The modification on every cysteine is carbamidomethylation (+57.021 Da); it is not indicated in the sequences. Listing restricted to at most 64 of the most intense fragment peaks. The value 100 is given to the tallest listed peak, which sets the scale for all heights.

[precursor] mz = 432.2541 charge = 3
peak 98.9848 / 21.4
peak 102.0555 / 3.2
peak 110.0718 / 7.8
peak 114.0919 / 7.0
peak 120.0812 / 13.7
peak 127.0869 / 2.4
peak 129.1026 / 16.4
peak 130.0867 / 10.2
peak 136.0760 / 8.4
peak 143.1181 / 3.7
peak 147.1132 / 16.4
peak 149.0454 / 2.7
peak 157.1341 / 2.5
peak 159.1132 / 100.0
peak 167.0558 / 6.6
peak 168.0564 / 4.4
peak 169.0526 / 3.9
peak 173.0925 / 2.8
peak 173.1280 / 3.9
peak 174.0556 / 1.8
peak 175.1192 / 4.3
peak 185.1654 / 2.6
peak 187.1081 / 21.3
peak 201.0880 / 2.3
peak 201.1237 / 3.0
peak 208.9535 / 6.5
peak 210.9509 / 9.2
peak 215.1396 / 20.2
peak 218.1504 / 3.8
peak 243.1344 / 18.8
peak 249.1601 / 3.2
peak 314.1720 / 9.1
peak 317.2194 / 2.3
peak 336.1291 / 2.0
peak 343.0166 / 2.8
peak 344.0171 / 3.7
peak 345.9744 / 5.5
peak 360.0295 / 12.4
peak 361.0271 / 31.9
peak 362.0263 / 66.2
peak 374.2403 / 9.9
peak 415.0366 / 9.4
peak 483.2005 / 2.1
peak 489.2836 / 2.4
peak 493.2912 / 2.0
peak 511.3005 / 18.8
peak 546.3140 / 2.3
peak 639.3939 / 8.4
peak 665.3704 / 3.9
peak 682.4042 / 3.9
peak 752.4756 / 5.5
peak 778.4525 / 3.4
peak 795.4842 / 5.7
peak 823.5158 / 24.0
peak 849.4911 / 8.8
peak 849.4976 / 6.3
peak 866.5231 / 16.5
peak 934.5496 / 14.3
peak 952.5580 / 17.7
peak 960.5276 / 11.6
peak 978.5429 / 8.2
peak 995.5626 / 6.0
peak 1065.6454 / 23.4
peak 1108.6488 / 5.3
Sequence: (+42.01)-IVSGIGKSGHIGK - medium, 65%; or IVSGIGK(+42.01)SGHIGK - very low, 5%
The peaks do not settle the modification site.
Matched peaks (top candidate):
peak 98.9848 / 21.4 = unassigned
peak 102.0555 / 3.2 = unassigned
peak 110.0718 / 7.8 = Imm-H
peak 114.0919 / 7.0 = unassigned
peak 120.0812 / 13.7 = unassigned
peak 127.0869 / 2.4 = unassigned
peak 129.1026 / 16.4 = y1-H2O
peak 130.0867 / 10.2 = y1-NH3
peak 136.0760 / 8.4 = unassigned
peak 143.1181 / 3.7 = unassigned
peak 147.1132 / 16.4 = y1
peak 149.0454 / 2.7 = unassigned
peak 157.1341 / 2.5 = unassigned
peak 159.1132 / 100.0 = y3(2+)
peak 167.0558 / 6.6 = unassigned
peak 168.0564 / 4.4 = unassigned
peak 169.0526 / 3.9 = unassigned
peak 173.0925 / 2.8 = unassigned
peak 173.1280 / 3.9 = unassigned
peak 174.0556 / 1.8 = unassigned
peak 175.1192 / 4.3 = unassigned
peak 185.1654 / 2.6 = unassigned
peak 187.1081 / 21.3 = y2-NH3
peak 201.0880 / 2.3 = unassigned
peak 201.1237 / 3.0 = unassigned
peak 208.9535 / 6.5 = unassigned
peak 210.9509 / 9.2 = unassigned
peak 215.1396 / 20.2 = unassigned
peak 218.1504 / 3.8 = unassigned
peak 243.1344 / 18.8 = unassigned
peak 249.1601 / 3.2 = unassigned
peak 314.1720 / 9.1 = unassigned
peak 317.2194 / 2.3 = y3
peak 336.1291 / 2.0 = unassigned
peak 343.0166 / 2.8 = unassigned
peak 344.0171 / 3.7 = unassigned
peak 345.9744 / 5.5 = unassigned
peak 360.0295 / 12.4 = unassigned
peak 361.0271 / 31.9 = unassigned
peak 362.0263 / 66.2 = unassigned
peak 374.2403 / 9.9 = unassigned
peak 415.0366 / 9.4 = unassigned
peak 483.2005 / 2.1 = unassigned
peak 489.2836 / 2.4 = unassigned
peak 493.2912 / 2.0 = unassigned
peak 511.3005 / 18.8 = y5
peak 546.3140 / 2.3 = b11(2+)
peak 639.3939 / 8.4 = unassigned
peak 665.3704 / 3.9 = unassigned
peak 682.4042 / 3.9 = unassigned
peak 752.4756 / 5.5 = unassigned
peak 778.4525 / 3.4 = unassigned
peak 795.4842 / 5.7 = unassigned
peak 823.5158 / 24.0 = unassigned
peak 849.4911 / 8.8 = unassigned
peak 849.4976 / 6.3 = unassigned
peak 866.5231 / 16.5 = unassigned
peak 934.5496 / 14.3 = unassigned
peak 952.5580 / 17.7 = unassigned
peak 960.5276 / 11.6 = b10-H2O
peak 978.5429 / 8.2 = b10
peak 995.5626 / 6.0 = unassigned
peak 1065.6454 / 23.4 = unassigned
peak 1108.6488 / 5.3 = unassigned

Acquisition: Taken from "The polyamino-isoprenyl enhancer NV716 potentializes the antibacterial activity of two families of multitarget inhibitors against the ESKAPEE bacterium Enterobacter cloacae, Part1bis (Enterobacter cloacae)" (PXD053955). Species of origin: Enterobacter cloacae. Experimental condition: strain: ATCC 23355; material: cell lysate; extract: streptavidin enrichment of click-labelled proteins. enzyme=trypsin. Tandem mass spectra were obtained on Q Exactive Plus. The software merged each recognised isotope cluster into one peak at charge 1.